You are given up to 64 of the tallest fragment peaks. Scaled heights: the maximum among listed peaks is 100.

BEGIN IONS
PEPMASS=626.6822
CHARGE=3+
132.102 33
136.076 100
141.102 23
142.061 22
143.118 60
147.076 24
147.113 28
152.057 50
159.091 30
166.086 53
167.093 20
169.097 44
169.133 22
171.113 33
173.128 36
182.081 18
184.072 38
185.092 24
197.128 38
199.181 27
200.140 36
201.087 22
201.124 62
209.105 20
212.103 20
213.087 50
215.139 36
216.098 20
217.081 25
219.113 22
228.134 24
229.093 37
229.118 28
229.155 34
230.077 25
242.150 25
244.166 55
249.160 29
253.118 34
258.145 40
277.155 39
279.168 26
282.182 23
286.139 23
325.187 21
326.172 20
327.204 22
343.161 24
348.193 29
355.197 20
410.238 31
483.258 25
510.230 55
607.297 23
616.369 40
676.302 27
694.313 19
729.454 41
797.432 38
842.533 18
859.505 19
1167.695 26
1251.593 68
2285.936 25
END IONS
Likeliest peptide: (cam)-GNPSGIQPDLLISLTAPK 40%
Precursor neutral mass: 1877.025 Da
Marked peaks:
  147.113 y1
  229.093 b2
  244.166 y2
  616.369 y6
  694.313 b7-NH3
  729.454 y7
  842.533 y8
  1167.695 y11

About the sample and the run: The sample analysed here came from Mus musculus. Digestion of the proteins employed trypsin. Run on timsTOF. Fragment m/z values are singly charged equivalents where a charge could be assigned, and as recorded otherwise.